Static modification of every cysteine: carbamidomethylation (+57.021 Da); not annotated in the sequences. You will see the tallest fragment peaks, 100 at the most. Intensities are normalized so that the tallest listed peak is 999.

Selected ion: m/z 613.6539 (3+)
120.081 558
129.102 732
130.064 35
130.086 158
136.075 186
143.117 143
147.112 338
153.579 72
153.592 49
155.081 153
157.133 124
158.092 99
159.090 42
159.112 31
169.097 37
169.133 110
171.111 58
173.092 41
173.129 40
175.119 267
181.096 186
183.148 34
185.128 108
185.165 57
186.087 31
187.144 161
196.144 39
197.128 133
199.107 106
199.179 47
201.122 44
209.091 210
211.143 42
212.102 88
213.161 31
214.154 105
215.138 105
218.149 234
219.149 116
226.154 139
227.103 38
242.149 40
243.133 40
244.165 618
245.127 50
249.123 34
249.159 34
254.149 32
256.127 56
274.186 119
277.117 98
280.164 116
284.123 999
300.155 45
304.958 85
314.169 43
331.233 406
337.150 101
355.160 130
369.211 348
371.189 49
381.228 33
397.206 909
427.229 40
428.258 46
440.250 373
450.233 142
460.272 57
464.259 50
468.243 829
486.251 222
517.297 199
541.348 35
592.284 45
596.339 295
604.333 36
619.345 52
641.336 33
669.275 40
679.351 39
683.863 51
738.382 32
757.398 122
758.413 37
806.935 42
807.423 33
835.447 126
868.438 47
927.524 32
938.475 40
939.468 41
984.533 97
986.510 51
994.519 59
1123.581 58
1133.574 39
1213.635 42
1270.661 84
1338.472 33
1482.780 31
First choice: EPVFEFVRPPPYHPK [confident]
Explained intensity: 28%
Protein match: Large ribosomal subunit protein mL38 (Mrpl38, Q8K2M0)
Position in protein: 339-353
Organism: Mus musculus
Precursor neutral mass: 1837.940 Da
Order not fixed by the main ion series: E1-P2, F6-R8, P11-Y12
Assignments:
120.081  Imm-F
129.102  y1-H2O
130.086  y1-NH3
136.075  Imm-Y
147.112  y1
199.107  a2
209.091  b2-H2O
226.154  y2-H2O
227.103  b2
244.165  y2
381.228  y3
592.284  internal-PPPYH
619.345  y10^2
641.336  y5
683.863  y11^2
738.382  y6
757.398  y12^2
806.935  y13^2
835.447  y7
986.510  b8-H2O

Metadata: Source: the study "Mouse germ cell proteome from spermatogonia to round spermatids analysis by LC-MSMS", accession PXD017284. The material is from Mus musculus. Proteolysis was carried out with trypsin. Setup: Q Exactive HF, HCD.